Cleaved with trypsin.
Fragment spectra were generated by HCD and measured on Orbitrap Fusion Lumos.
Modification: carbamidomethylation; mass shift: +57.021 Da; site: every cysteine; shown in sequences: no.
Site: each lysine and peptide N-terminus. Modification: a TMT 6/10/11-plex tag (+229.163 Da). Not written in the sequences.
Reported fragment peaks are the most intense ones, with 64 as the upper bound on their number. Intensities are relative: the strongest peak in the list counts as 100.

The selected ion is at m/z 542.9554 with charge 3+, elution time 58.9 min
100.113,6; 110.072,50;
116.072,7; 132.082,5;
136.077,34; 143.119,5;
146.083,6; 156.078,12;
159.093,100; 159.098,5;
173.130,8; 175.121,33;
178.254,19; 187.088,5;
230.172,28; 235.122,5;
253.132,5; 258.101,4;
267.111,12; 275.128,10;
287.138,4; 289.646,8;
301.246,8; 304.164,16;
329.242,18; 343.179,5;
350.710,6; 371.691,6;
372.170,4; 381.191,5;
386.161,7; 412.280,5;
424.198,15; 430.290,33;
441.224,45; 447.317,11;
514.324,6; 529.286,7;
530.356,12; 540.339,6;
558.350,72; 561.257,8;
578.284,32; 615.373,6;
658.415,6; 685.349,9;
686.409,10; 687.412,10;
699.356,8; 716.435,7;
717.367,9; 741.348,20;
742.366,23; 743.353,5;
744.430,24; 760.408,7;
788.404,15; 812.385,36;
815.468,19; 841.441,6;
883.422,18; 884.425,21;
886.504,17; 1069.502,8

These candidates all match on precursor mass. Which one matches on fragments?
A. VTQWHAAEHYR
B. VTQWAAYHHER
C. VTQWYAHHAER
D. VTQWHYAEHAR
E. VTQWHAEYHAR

B: VTQWAAYHHER.

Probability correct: 0.99
Matched peaks: y1 175.121, y2 304.164, y3 441.224, y4 578.284, y4(2+) 289.646, y5 741.348, y6 812.385, y7 883.422, y8 1069.502, b1 329.242, b2 430.290, b3 558.350, b4 744.430, b5 815.468, b6 886.504, y2-17 287.138, y3-17 424.198, y4-17 561.257, b2-18 412.280, b3-18 540.339, a1 301.246, a3 530.356, a4 716.435, HE internal 267.111, HH internal 275.128, AYH internal 372.170, imm(H) 110.072, imm(Y) 136.077, imm(W) 159.093, tag ion 230.172